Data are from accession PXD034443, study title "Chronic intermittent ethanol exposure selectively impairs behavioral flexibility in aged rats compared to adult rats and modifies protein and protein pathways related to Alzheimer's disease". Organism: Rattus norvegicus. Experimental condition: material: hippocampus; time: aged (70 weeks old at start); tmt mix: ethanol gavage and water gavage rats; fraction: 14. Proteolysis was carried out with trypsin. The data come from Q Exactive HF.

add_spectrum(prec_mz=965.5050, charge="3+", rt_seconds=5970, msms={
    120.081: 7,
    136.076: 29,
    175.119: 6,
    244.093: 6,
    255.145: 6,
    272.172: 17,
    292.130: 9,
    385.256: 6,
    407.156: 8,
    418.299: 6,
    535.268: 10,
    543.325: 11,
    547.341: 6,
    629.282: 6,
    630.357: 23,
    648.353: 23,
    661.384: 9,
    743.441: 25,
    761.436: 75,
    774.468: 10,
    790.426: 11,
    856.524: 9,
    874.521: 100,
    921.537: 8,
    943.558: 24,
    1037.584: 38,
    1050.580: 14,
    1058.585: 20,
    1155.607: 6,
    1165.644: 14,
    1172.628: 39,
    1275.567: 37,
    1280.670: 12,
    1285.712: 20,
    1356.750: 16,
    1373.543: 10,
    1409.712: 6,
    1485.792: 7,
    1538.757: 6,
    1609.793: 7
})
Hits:
1) (tmtpro)-DDLLLYQDEEALNDSIISGTLPR (99%)
Precursor mass error: +1.7 ppm | Matched intensity: 82% | Bonds covered: 20 of 22 | From protein: Phosphatase and actin regulator 3 (Phactr3, Q6RFY2) | Protein positions: 332-354 | Taxon: Rattus norvegicus | Residues whose order the peaks leave open: D1-D2, G19-T20
Peak identities: b5 874.521; b4 761.436; y11 1172.628; b6 1037.584; Imm-Y 136.076; y7 743.441; y9 943.558; y6 630.357; b3 648.353; y12 1285.712; y10 1058.585; y2 272.172; y13 1356.750; b7 1165.644; b8 1280.670; y5 543.325; b2 535.268; y8 856.524; internal-YQ 292.130; internal-YQD 407.156; y14 1485.792; b11 1609.793; b10 1538.757; internal-QD 244.093; y3 385.256; y11-NH3 1155.607; y1 175.119; y2-NH3 255.145; b9 1409.712